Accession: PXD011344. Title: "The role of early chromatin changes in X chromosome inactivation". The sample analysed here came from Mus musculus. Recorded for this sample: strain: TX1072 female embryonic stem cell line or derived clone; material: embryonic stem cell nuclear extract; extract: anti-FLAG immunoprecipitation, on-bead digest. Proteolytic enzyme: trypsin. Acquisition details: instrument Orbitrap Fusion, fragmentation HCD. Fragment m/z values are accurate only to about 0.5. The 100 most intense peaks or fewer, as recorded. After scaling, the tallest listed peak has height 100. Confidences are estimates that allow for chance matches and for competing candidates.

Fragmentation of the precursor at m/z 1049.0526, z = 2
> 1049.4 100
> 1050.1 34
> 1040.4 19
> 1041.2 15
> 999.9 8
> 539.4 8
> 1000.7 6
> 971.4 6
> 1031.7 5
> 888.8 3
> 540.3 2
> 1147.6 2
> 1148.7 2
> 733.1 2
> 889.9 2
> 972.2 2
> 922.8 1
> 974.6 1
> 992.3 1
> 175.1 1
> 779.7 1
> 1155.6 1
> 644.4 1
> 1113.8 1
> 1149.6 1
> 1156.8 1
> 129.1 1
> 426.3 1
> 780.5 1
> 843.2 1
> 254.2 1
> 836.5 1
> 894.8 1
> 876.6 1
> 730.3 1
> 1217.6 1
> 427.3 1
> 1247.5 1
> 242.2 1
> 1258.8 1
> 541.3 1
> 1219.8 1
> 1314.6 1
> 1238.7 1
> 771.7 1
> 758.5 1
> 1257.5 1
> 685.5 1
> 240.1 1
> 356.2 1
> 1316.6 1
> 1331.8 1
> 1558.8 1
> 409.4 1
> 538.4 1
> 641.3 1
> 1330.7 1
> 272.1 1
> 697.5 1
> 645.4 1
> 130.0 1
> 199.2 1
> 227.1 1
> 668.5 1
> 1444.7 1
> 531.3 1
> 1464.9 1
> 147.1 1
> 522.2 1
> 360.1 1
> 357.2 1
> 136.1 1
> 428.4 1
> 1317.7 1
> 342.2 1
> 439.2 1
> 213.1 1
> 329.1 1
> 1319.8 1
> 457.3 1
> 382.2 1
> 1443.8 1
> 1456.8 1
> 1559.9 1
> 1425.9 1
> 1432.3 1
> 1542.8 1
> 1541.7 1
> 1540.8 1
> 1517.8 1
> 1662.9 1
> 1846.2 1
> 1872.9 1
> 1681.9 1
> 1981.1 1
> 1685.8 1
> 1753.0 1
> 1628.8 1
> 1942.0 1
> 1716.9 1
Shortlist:
  RPGSSRPASWTLFDLPGPR [0.99]
Modifications: none | Formula: C94H145N29O26 | Monoisotopic mass: 2096.0916 Da | Error: -0.4 ppm | Bond coverage: 7 of 18 | Neutral mass: 2096.091 Da | Stretches of unproven order: P2-R6, P7-F13, P16-G17
Fragment matches: 175.1 is y1, 272.1 is y2, 426.3 is y4, 539.4 is y5, 971.4 is y18^2, 641.3 is b6, 1443.8 is b13, 1558.8 is b14, 409.4 is y4-NH3, 522.2 is y5-NH3, 129.1 is a1, 1155.6 is a11, 1040.4 is parent-H2O^2, 540.3 is y5 iso1, 1559.9 is b14 iso1